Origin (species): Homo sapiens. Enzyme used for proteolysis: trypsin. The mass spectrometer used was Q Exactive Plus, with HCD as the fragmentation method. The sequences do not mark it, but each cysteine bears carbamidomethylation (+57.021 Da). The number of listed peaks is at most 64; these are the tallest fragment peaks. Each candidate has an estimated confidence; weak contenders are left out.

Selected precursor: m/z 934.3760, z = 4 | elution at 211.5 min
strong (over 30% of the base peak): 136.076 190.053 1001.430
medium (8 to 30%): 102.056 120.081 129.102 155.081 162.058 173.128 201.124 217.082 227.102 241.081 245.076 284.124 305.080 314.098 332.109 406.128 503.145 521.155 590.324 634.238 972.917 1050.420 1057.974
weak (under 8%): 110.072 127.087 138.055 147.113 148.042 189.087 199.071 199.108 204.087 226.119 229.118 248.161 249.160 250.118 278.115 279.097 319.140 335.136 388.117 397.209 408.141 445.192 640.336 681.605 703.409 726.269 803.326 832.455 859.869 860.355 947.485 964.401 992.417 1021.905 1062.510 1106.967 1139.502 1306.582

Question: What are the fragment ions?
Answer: 147.113 [y1 +K], 248.161 [y2 +T], 590.324 [y5 +GRE], 703.409 [y6 +L], 832.455 [y7 +E], 947.485 [y8 +D], 1062.510 [y9 +D], 1306.582 [y11 +ED], 1021.905 [y17^2], 681.605 [y17^3], 1050.420 [y18^2 +G], 1106.967 [y19^2 +I], 190.053 [b1 +(ac)-M(ox)], 305.080 [b2 +D], 406.128 [b3 +T], 521.155 [b4 +D], 634.238 [b5 +L], 129.102 [y1-H2O], 803.326 [y14-H3PO4^2], 859.869 [y15-H3PO4^2], 972.917 [y17-H3PO4^2], 1001.430 [y18-H3PO4^2], 1057.974 [y19-H3PO4^2], 1139.502 [y20-H3PO4^2], 241.081 [b2-CH4SO], 388.117 [b3-H2O], 503.145 [b4-H2O], 162.058 [a1], 127.087 [GP-CO internal], 155.081 [GP internal], 189.087 [DT-CO internal], 199.071 [DT-H2O internal], 199.108 [PE-CO internal], 201.124 [DL-CO internal], 217.082 [DT internal], 227.102 [PE internal], 229.118 [DL internal], 245.076 [DE internal], 250.118 [NY-CO internal], 278.115 [NY internal], 279.097 [YD internal], 284.124 [GPE internal], 314.098 [DTD-H2O internal], 319.140 [FGN internal], 332.109 [DTD internal], 335.136 [GNY internal], 397.209 [IGPE internal], 408.141 [YDE internal], 445.192 [DTDL internal], 102.056 [Imm-E], 120.081 [Imm-F], 136.076 [Imm-Y]

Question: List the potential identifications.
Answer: (ac)-M(ox)DTDLYDEFGNYIGPELDS(ph)DEDDDELGRETK
Estimated probability: 0.99